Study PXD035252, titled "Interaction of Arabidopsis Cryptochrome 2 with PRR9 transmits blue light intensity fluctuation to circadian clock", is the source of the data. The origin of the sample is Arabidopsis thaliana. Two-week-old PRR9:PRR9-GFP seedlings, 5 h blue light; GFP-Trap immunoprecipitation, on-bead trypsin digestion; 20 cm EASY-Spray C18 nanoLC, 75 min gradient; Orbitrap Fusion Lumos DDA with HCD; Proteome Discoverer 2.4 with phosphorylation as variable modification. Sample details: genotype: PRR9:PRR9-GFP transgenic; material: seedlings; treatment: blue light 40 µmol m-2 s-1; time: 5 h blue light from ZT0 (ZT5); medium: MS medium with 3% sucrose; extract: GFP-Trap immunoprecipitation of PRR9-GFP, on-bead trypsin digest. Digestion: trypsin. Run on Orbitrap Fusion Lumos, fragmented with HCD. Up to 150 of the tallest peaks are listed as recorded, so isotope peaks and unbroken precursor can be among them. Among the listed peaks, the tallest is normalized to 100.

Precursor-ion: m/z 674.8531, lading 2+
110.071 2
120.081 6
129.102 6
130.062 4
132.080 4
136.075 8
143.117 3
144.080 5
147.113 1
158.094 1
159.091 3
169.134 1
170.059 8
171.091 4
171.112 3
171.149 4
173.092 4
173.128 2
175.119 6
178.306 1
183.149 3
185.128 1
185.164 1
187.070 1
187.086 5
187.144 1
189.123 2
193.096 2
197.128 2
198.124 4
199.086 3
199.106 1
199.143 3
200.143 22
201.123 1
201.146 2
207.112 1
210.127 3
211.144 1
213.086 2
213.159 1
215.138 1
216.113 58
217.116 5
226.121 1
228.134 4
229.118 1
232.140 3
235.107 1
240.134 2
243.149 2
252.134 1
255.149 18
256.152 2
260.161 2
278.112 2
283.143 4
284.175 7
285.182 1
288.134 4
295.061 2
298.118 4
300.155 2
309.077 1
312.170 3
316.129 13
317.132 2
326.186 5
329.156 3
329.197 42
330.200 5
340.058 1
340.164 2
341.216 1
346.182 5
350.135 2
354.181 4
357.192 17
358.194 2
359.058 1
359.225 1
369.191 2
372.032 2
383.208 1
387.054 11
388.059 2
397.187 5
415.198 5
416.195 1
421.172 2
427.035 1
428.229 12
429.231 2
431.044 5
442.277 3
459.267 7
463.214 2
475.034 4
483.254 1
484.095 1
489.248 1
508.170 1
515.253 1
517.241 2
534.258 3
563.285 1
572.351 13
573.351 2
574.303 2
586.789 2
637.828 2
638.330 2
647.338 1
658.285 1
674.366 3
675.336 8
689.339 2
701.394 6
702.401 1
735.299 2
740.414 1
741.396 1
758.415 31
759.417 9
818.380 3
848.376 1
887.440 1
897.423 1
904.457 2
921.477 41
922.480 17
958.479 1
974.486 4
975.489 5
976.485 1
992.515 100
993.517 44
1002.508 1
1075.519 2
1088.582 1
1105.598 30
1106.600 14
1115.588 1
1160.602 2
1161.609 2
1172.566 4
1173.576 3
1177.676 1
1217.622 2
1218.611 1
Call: (+57.02)-WLAYGEIINGR
Assignment confidence: good, 85%
PTMs: carbamidomethylation on the N-terminus
Formula: C62H93N17O17
Monoisotopic mass: 1347.6935 Da
Bond coverage: 10 of 10
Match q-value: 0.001
Order not fixed by the main ion series: none
Annotation: 992.515 y(9); 216.113 a(1); 993.517 y(9) isotope; 329.197 a(2); 921.477 y(8); 758.415 y(7); 1105.598 y(10); 357.192 b(2); 922.480 y(8) isotope; 1106.600 y(10) isotope; 572.351 y(5); 428.229 b(3); 759.417 y(7) isotope; 136.075 immonium Y; 459.267 y(4); 175.119 y(1); 701.394 y(6); 330.200 a(2) isotope; 975.489 y(9)-NH3; 346.182 y(3); 217.116 a(1) isotope; 228.134 int(IN); 232.140 y(2); 329.156 y(3)-NH3; 159.091 immonium W; 358.194 b(2) isotope; 421.172 int(AYGE); 573.351 y(5) isotope; 350.135 int(YGE); 300.155 int(GEI); 904.457 y(8)-NH3; 429.231 b(3) isotope; 158.094 y(1)-NH3; 702.401 y(6) isotope; 187.070 int(GE); 235.107 int(AY); 207.112 int(AY-CO); 185.128 int(LA); 341.216 int(IIN); 1088.582 y(10)-NH3; 976.485 y(9)-NH3 isotope